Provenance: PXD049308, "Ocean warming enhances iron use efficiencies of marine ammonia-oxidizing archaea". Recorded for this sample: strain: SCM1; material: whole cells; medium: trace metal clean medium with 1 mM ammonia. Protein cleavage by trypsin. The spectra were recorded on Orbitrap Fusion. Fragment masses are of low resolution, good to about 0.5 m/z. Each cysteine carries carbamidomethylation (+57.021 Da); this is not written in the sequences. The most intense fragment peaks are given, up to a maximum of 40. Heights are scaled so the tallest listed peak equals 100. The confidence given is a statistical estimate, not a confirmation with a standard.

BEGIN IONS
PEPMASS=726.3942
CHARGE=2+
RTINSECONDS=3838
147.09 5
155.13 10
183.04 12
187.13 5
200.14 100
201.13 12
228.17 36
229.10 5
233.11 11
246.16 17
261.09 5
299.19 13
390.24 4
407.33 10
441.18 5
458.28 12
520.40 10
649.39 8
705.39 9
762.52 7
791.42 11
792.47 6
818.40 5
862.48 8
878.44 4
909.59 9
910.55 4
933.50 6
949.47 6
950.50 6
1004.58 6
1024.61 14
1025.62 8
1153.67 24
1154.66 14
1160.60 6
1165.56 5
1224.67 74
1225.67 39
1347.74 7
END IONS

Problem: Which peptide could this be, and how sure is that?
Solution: NIAEDFIELFIK [very strong, 99%]

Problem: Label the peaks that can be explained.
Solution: a2 = 200.14, y10 = 1224.67, y10 13C = 1225.67, b2 = 228.17, y9 = 1153.67, y9 13C = 1154.66, y8 = 1024.61, b3 = 299.19, y3 = 407.33, y4 = 520.40, y7 = 909.59, y5 = 649.39, y8 13C = 1025.62, y6 = 762.52, y1 = 147.09, y7 13C = 910.55, y3-NH3 = 390.24

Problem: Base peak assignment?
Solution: It is a2 at m/z 200.14: the first 2 residues (NI), charge 1+, minus CO.